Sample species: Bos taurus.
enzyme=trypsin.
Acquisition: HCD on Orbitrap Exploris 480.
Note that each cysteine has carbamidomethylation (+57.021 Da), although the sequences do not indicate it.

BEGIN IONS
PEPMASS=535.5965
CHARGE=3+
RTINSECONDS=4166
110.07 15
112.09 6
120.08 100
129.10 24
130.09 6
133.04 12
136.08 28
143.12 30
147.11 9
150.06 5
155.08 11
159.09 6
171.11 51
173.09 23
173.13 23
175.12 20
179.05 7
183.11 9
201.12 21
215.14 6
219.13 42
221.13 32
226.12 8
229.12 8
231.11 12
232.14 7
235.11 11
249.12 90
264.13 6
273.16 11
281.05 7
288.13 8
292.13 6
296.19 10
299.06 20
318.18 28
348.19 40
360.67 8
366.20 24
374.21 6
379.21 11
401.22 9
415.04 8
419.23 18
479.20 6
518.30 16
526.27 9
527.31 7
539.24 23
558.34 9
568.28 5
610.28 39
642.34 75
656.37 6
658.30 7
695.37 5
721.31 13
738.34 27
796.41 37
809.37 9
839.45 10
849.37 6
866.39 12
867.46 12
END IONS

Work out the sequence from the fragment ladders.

Precursor (3+) at m/z 535.5965: neutral mass 1603.768 Da.

The y ladder begins at 19.018 (water plus a proton) and is read from the C-terminus:
y1 175.12: +156.10 = R
y2 232.14: +57.02 = G
y3 379.21: +147.07 = F
y4 539.24: +160.03 = C(+57.02)
y5 610.28: +71.04 = A
y6 738.34: +128.06 = Q
y7 809.37: +71.03 = A
y8 866.39: +57.02 = G
End of the y ladder to MH+: 738.38 = residues left unassigned

b-ion series, N-terminus onward, starting at 1.007 (a proton):
b? 527.31: +526.30 = residues left unassigned
b? 642.34: +115.03 = D
b? 796.41: +154.07 = a gap that fits G + P (order open)

Joining the ladders at b 642.34 and y 866.39: 97.05 = P

The steps fix [526.30 Da]DPGAQACFGR, where a mass stands for residues that they leave open.

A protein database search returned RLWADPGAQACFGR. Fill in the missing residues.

Gap 526.30 -> RLWA (526.302)
Total: 1603.768 Da calculated, 1603.768 Da from the precursor.

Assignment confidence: 99%
Assignments:
112.09,immonium R-NH3
120.08,immonium F
133.04,immonium C(cam)
159.09,immonium W
175.12,y1
226.12,int(PGA)
232.14,y2
379.21,y3
527.31,b4
539.24,y4
610.28,y5
642.34,b5
721.31,y6-NH3
738.34,y6
796.41,b7
809.37,y7
849.37,y8-NH3
866.39,y8